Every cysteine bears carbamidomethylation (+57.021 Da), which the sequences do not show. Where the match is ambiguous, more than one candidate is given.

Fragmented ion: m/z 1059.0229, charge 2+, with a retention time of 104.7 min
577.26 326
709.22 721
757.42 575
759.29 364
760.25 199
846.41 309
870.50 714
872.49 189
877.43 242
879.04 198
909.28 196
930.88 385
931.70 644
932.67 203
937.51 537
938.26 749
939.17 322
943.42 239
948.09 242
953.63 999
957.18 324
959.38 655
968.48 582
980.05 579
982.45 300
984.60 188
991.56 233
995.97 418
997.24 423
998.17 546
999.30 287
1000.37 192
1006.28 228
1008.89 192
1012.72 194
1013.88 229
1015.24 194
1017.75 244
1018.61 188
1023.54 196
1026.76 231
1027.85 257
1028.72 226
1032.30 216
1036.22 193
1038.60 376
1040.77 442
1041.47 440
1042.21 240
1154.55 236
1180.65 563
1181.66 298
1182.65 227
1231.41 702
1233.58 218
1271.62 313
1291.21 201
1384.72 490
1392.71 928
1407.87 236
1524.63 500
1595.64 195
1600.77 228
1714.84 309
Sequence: IGEESVAAGEKSILTDNPTW
Reliability: 90%
Modified residues: none
Elemental formula: C92H145N23O34
Monoisotopic mass: 2116.0324 Da
Share of listed intensity explained: 15%
Cleavages seen: 8 of 19
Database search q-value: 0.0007
Protein's organism: Homo sapiens
Order not shown by the fragments: I1-A8, G9-E10, K11-S12, T15-D16, P18-T19
Peaks accounted for:
b8 757.42
y7 846.41
b10 943.42
b19^2 957.18
y8 959.38
b13 1271.62
b14 1384.72
b16 1600.77
b17 1714.84

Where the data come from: The sample was prepared from Homo sapiens. Sample details: method: Orbitrap Fusion Lumos, chymotrypsin digest, CID. The digesting enzyme was chymotrypsin. Peptides were fragmented with CID. Fragment tolerance: 0.5 m/z.